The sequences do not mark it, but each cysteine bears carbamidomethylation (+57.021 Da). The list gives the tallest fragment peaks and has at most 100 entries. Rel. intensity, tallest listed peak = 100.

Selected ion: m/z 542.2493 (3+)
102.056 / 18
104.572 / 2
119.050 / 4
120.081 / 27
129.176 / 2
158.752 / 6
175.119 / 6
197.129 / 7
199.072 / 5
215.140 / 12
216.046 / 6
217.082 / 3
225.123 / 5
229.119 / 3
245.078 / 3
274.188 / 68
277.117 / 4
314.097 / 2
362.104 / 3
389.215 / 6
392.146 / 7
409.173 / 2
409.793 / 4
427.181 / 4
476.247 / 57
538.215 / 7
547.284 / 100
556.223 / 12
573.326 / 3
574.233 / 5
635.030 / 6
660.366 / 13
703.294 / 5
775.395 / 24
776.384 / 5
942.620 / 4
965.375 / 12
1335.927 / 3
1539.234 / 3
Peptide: ELDSEFEDLASDVR
Confidence: very strong
Competing matches: nothing close
Mods: none
Formula: C68H105N17O29
Calculated monoisotopic mass: 1623.7264 Da
Precursor mass error: -0.2 ppm
Intensity explained: 85%
Bonds covered: 8 of 13
From protein: PDZ domain-containing protein 8 (PDZD8, Q8NEN9)
Position in protein: 493-506
Species: Homo sapiens
Measured neutral mass: 1623.726 Da
Order not shown by the fragments: E1-E5, F6-E7
Annotated peaks: a1 102.056, imm. F 120.081, y1 175.119, internal SE-H2O 199.072, a2 215.140, internal SE 217.082, b2-H2O 225.123, internal LD 229.119, internal ED 245.078, y2 274.188, internal EF 277.117, y3 389.215, internal FED 392.146, b4-H2O 427.181, y4 476.247, y5 547.284, b5-H2O 556.223, b5 574.233, y6 660.366, b6-H2O 703.294, y7 775.395, b8 965.375

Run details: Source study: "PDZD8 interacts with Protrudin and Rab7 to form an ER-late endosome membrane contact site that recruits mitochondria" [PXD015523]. The sample is from Homo sapiens. The sample: strain: HCT116; material: cells; treatment: DSP crosslinking; extract: immunoprecipitation, on-bead tryptic digest. Peptides were produced with trypsin as the protease. Mass spectrometer: Q Exactive Plus. The software merged each recognised isotope cluster into one peak at charge 1.